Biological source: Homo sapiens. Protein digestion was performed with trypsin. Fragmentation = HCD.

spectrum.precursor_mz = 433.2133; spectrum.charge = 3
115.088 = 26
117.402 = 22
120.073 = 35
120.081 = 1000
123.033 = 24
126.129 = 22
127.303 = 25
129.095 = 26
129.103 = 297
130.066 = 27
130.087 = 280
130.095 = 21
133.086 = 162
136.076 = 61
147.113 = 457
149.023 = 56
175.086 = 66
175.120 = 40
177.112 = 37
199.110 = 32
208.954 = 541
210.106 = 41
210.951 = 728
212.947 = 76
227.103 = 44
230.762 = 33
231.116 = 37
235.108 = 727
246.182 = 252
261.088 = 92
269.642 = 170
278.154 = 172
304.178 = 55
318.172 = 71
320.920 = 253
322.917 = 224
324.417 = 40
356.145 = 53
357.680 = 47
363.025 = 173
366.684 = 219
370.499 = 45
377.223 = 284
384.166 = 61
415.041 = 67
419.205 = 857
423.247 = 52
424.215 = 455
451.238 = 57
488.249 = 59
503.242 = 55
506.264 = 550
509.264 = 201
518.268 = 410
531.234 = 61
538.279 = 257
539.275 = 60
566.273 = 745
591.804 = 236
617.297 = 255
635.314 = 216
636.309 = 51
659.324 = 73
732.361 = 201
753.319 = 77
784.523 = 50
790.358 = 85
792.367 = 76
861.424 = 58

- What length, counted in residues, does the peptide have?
  10 residues long.

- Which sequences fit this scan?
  {"DFRFPQ(+0.98)EMVK": "99%"}

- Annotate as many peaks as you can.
  - 120.08: immonium F
- 419.21: b3
- 566.27: b4
- 235.11: a2
- 506.26: y4
- 147.11: y1
- 518.27: y8++
- 129.10: y1-H2O
- 377.22: y3
- 130.09: y1-NH3
- 538.28: a4
- 617.30: y5-H2O
- 246.18: y2
- 591.80: y9++
- 366.68: y6++
- 635.31: y5
- 509.26: y8-H2O++
- 732.36: y6
- 261.09: EM internal
- 792.37: b6
- 861.42: y7-H2O
- 304.18: FR internal
- 356.15: PQ(+0.98)E internal
- 357.68: y6-H2O++
- 227.10: PQ(+0.98) internal
- 210.11: b3++
- 231.12: MV internal
- 199.11: PQ(+0.98)-CO internal

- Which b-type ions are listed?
  b3, b4 and b6.

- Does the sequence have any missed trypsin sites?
  missed=1; after R3.